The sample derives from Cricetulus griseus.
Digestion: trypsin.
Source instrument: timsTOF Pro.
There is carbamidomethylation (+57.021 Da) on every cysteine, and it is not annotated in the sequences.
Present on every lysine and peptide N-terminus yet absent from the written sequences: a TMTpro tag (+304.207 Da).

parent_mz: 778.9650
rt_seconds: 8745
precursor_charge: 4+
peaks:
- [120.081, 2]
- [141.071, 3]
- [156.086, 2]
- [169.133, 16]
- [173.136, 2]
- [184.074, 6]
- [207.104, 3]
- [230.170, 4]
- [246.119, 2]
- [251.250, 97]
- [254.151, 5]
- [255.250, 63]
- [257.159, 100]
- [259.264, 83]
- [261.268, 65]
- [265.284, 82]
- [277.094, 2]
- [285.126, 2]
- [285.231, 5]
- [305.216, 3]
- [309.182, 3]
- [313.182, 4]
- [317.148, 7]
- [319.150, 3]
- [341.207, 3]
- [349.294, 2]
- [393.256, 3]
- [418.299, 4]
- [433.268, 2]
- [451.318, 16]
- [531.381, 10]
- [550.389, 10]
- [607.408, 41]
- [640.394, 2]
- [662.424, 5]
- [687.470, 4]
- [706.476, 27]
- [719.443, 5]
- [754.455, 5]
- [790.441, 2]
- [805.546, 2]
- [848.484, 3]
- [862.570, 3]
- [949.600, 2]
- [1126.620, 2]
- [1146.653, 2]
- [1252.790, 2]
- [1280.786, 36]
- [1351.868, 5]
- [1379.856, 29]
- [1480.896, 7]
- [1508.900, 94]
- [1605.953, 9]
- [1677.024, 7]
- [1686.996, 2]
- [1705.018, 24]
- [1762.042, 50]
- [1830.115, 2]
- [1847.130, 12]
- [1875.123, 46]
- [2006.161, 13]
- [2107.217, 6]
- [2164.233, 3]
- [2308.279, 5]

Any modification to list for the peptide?
No, there is none to report.

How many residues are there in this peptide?
It has 22 residues.

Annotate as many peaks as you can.
451.318 y1, 550.389 y2, 607.408 y3, 706.476 y4, 805.546 y5, 862.570 y6, 949.600 y7, 418.299 b1, 531.381 b2, 662.424 b3, 719.443 b4, 848.484 b5, 1280.786 b6, 1379.856 b7, 1508.900 b8, 1605.953 b9, 1705.018 b10, 1762.042 b11, 1875.123 b12, 2006.161 b13, 2107.217 b14, 2164.233 b15, 2308.279 b17, 1686.996 b10-H2O, 1252.790 a6, 1351.868 a7, 1480.896 a8, 1677.024 a10, 1847.130 a12, 254.151 PVG internal, 305.216 tag ion

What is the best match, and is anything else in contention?
IIMGEKVEPVGLMTGSGVVGVK
Conf.: near certain

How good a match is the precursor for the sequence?
The deviation from the calculated m/z of 778.9628 is +2.8 ppm.

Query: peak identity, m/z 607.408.
The ion y3 accounts for m/z 607.408: the last 3 residues (GVK), charge 1+.

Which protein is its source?
Multifunctional protein CAD (Cad, A0A9J7GDP4), residues 1241 to 1262; the same sequence is also encoded elsewhere (other genes: 1).